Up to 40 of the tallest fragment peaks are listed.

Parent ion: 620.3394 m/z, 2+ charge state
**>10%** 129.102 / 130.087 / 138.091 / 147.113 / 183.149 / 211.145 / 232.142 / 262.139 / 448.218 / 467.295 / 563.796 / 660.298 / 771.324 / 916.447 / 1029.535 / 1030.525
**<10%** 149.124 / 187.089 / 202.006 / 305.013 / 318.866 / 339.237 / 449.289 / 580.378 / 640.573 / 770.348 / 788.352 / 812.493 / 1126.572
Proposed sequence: IPLKQPDWDK (very high)
Elemental formula: C58H90N14O16; Mass error: -1.4 ppm; Matched intensity: 85%; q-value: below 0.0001; Observed mass: 1238.664 Da
Fragment matches:
147.113  y1 +K
262.139  y2 +D
448.218  y3 +W
660.298  y5 +PD
788.352  y6 +Q
916.447  y7 +K
1029.535  y8 +L
1126.572  y9 +P
563.796  y9++
211.145  b2 +IP
580.378  b5 +LKQ
129.102  y1-H2O
130.087  y1-NH3
770.348  y6-H2O
771.324  y6-NH3
183.149  a2
339.237  int(PLK)
467.295  int(PLKQ)

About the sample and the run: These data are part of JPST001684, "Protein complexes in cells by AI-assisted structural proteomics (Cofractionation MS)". Biological source: Bacillus subtilis subsp. subtilis str. 168. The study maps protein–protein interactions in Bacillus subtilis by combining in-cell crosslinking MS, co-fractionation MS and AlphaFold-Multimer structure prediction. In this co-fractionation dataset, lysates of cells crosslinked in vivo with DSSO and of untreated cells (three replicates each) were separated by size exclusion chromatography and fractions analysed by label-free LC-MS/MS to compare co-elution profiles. Experimental condition: strain: 168. The protein sample was treated with trypsin for digestion. Instrument for these spectra: Q Exactive.